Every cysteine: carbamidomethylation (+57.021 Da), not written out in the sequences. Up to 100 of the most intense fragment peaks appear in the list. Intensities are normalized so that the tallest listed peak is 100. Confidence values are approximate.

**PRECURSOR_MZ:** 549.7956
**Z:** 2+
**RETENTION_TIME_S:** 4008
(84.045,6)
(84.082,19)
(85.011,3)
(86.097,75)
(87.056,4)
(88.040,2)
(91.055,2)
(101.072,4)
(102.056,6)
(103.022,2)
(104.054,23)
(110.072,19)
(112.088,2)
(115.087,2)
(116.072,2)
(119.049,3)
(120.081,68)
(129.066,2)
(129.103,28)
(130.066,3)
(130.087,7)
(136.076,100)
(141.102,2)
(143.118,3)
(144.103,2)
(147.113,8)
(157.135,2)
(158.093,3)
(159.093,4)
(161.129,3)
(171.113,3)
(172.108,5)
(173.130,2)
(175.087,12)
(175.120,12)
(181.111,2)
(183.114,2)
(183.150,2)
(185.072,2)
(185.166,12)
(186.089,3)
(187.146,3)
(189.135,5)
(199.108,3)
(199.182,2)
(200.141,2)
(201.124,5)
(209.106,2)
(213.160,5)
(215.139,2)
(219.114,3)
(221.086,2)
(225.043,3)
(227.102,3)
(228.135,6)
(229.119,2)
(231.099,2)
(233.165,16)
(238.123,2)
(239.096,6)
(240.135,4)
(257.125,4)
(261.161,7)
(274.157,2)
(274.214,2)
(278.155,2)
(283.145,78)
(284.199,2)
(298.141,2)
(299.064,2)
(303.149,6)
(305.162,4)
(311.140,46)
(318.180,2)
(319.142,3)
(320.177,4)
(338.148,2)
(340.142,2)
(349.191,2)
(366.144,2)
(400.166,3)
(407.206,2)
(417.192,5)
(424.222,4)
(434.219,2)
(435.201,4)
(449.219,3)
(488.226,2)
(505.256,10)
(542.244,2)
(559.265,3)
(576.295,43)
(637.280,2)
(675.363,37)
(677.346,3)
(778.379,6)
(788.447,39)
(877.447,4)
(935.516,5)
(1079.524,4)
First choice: YFLVAANMR[+14.0157] (90%)
Modifications: methylation on R9
Mass error: +6.8 ppm
Matched intensity: 69%
Backbone bonds with an ion: 8 of 8
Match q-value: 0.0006
Organism: Kuenenia stuttgartiensis
Observed mass: 1097.577 Da
Order not fixed by the main ion series: none
Peak identities: 86.097 -> L/I immonium, 87.056 -> N immonium, 104.054 -> M immonium, 120.081 -> F immonium, 136.076 -> Y immonium, 143.118 -> int. VA-CO, 158.093 -> int. AN-CO, 171.113 -> int. VA, 172.108 -> y1-NH3, 185.166 -> int. LV-CO, 186.089 -> int. AN, 189.135 -> y1, 213.160 -> int. LV, 233.165 -> int. FL-CO, 257.125 -> int. AAN, 261.161 -> int. FL, 283.145 -> a2, 284.199 -> int. LVA, 303.149 -> y2-NH3, 311.140 -> b2, 320.177 -> y2, 417.192 -> y3-NH3, 424.222 -> b3, 434.219 -> y3, 488.226 -> y4-NH3, 505.256 -> y4, 559.265 -> y5-NH3, 576.295 -> y5, 675.363 -> y6, 788.447 -> y7, 935.516 -> y8

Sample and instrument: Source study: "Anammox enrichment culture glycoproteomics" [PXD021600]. Species listed for the study: Candidatus Kuenenia stuttgartensis and Candidatus Brocadia sapporoensis. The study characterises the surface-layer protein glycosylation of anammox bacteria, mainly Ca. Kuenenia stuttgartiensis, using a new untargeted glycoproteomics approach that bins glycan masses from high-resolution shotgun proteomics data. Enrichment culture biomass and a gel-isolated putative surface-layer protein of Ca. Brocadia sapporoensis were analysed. Sample details: material: enrichment culture biomass. The peptides come from proteins digested with trypsin. The measurements used Q Exactive as the mass spectrometer and HCD for fragmentation.